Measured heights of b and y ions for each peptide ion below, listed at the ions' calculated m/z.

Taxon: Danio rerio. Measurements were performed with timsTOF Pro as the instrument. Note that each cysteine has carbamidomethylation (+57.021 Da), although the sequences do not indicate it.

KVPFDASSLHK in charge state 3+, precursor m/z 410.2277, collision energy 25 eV
228.171 98 b2
284.172 177 y2
286.164 149 y5++
321.682 166 y6++
325.223 174 b3
379.196 138 y7++
397.256 84 y3
452.730 101 y8++
472.292 255 b4
473.256 109 b9++
484.288 306 y4
501.256 247 y9++
571.320 999 y5
587.319 289 b5
642.357 421 y6
658.356 79 b6
745.388 98 b7
757.384 323 y7
904.452 109 y8
945.504 31 b9

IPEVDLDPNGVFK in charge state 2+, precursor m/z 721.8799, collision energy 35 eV
211.144 384 b2
294.181 999 y2
340.187 799 b3
393.250 676 y3
439.255 630 b4
450.271 307 y4
554.282 830 b5
564.314 476 y5
661.367 277 y6
667.366 200 b6
776.394 307 y7
782.393 722 b7
889.478 138 y8
993.489 384 b9
1004.505 722 y9
1103.573 615 y10
1149.579 154 b11
1232.616 476 y11
1296.647 154 b12
1329.668 292 y12

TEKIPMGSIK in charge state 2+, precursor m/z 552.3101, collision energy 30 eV
359.193 631 b3
404.250 999 y4
472.277 762 b4
535.291 592 y5
632.344 789 y6
700.370 118 b6
745.428 526 y7
844.423 276 b8
873.523 565 y8
957.507 289 b9
1002.565 579 y9

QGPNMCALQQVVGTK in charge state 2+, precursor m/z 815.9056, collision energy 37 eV
248.160 164 y2
283.140 822 b3
305.182 999 y3
397.183 531 b4
404.250 696 y4
503.319 670 y5
528.224 480 b5
631.377 797 y6
688.254 493 b6
759.291 291 b7
759.436 658 y7
872.375 417 b8
872.520 316 y8
943.557 468 y9
1103.588 139 y10
1234.628 114 y11
1326.629 114 b12

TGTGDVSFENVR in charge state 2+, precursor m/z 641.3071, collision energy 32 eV
260.124 132 b3
274.187 164 y2
317.146 174 b4
388.230 270 y3
432.173 344 b5
517.273 703 y4
531.241 116 b6
618.273 116 b7
664.341 280 y5
751.373 999 y6
850.442 206 y7
965.469 95 y8
1008.427 48 b10
1022.490 58 y9
1123.538 238 y10

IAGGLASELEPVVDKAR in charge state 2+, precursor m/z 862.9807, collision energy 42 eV
299.171 590 b4
374.251 161 y3
412.255 999 b5
483.293 483 b6
489.278 154 y4
570.325 121 b7
588.346 134 y5
687.415 208 y6
699.367 510 b8
784.468 60 y7
812.451 67 b9
913.510 422 y8
1026.594 329 y9
1137.615 67 b12
1155.637 329 y10
1242.669 235 y11
1313.706 235 y12
1351.710 60 b14

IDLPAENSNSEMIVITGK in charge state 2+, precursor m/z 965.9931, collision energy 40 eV
204.134 343 y2
229.118 172 b2
305.182 172 y3
342.202 187 b3
418.266 999 y4
439.255 172 b4
510.292 351 b5
517.334 671 y5
630.419 172 y6
639.335 804 b6
753.378 476 b7
761.459 546 y7
840.410 219 b8
890.502 86 y8
954.453 304 b9
977.534 554 y9
1041.485 164 b10
1091.577 265 y10
1170.527 94 b11
1178.609 70 y11
1292.651 273 y12
1414.652 70 b13
1421.694 359 y13
1589.784 78 y15

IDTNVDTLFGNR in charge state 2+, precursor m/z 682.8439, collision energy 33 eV
229.118 47 b2
289.162 172 y2
330.166 193 b3
346.183 302 y3
444.209 198 b4
493.252 494 y4
543.277 603 b5
606.336 390 y5
658.304 270 b6
707.383 687 y6
759.352 109 b7
822.410 999 y7
872.436 260 b8
921.479 603 y8
1019.504 52 b9
1035.522 359 y9
1136.569 234 y10
1251.596 146 y11

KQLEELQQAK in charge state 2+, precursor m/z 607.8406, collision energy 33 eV
218.150 573 y2
257.161 353 b2
346.208 317 y3
370.245 414 b3
474.267 743 y4
499.287 292 b4
587.351 999 y5
628.330 707 b5
716.394 889 y6
741.414 560 b6
845.436 804 y7
869.473 670 b7
958.520 804 y8
997.531 292 b8
1068.568 110 b9
1086.579 512 y9

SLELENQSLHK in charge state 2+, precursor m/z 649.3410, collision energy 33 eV
201.123 551 b2
284.172 733 y2
330.166 999 b3
397.256 117 y3
443.250 610 b4
484.288 636 y4
572.293 441 b5
612.346 409 y5
686.336 305 b6
726.389 467 y6
814.394 253 b7
855.432 681 y7
901.426 188 b8
968.516 253 y8
1097.559 629 y9
1151.569 285 b10

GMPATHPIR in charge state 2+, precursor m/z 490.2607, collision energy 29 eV
288.203 100 y2
385.256 999 y3
522.315 652 y4
595.266 198 b6
623.362 448 y5
694.399 502 y6
791.452 909 y7